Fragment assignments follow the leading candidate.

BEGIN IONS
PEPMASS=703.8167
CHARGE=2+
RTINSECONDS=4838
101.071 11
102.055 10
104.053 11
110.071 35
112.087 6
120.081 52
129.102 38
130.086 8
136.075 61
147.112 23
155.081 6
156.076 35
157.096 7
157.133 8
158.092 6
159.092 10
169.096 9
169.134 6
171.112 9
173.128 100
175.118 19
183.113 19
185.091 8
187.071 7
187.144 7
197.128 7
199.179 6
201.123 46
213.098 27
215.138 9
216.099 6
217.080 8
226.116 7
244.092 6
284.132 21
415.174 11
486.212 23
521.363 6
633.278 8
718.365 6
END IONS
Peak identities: 156.076: y1 | 213.098: y2 | 284.132: y3 | 415.174: y4 | 486.212: y5 | 633.278: y6 | 201.123: b2 | 183.113: b2-18 | 173.128: a2 | 187.144: int. LT-28 | 197.128: int. LT-18 | 215.138: int. LT | 217.080: int. TD | 102.055: imm. E | 104.053: imm. M | 110.071: imm. H | 120.081: imm. F
ID: SLTDEDLFAMAGH
Est. probability: 99%
Alternative assignments: none found
PTMs: none
Molecular formula: C60H91N15O22S
Monoisotopic mass: 1405.6184 Da
Mass error: +0.3 ppm
Matched intensity: 61%
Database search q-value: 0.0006
Neutral mass: 1405.619 Da
Termini: one end was not made by the enzyme

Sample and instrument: Derived from Phaeocystis antarctica. The sample was digested using trypsin. Instrument: Q Exactive.